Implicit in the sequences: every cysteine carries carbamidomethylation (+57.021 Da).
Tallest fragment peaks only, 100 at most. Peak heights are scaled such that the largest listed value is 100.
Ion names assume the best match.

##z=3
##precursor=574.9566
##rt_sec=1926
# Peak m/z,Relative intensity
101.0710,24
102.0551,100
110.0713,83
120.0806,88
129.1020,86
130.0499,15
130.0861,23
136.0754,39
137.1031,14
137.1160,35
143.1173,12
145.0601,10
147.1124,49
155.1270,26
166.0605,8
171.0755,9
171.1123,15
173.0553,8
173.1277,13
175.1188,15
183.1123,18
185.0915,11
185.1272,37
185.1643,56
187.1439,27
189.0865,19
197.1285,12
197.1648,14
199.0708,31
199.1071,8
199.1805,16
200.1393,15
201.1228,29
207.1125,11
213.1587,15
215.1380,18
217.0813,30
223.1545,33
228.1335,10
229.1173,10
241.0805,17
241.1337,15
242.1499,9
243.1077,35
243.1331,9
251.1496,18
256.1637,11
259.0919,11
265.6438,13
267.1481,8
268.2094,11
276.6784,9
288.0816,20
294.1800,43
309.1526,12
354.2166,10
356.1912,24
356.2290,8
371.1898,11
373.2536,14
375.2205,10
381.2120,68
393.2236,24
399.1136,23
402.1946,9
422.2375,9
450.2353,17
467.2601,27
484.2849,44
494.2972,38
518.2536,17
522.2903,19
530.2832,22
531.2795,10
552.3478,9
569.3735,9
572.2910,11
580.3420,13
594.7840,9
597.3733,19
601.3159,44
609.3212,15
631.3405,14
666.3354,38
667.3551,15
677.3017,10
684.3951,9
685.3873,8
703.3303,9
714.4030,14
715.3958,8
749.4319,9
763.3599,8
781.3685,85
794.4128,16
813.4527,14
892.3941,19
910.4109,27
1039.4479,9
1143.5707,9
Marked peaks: y1 147.1124 | y2 294.1800 | y3 381.2120 | y4 494.2972 | y5 609.3212 | y6 666.3354 | y7 781.3685 | y8 910.4109 | y9 1039.4479 | b3 356.2290 | b4 484.2849 | b5 597.3733 | b6 684.3951 | b7 813.4527 | y1-18 129.1020 | y1-17 130.0861 | y7-18 763.3599 | y8-18 892.3941 | b4-17 467.2601 | b5-17 580.3420 | a5 569.3735 | int(N(deam)GD) 288.0816 | int(INQ) 356.1912 | imm(Q) 101.0710 | imm(E) 102.0551 | imm(F) 120.0806
Possible sequences:
1. KINQLSEEN(deam)GDLSFK, 0.99
Mods: deamidation on N9
Calculated monoisotopic mass: 1721.8472 Da
Cleavages seen: 12 of 14
Source protein: Nuclear mitotic apparatus protein 1 (NUMA1, Q14980)
Location: 312-326
Precursor neutral mass: 1721.848 Da

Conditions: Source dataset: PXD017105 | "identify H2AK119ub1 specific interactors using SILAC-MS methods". The sample was taken from Homo sapiens. Experimental condition: strain: HEK293T; material: nuclear extract pull-down; extract: mononucleosome pull-down, in-gel digest; bait: H2AK119ub1 mononucleosome and unmodified H2A mononucleosome mixed. Digestion of the proteins employed trypsin. Peptides were fragmented with HCD and the spectra were recorded on Q Exactive.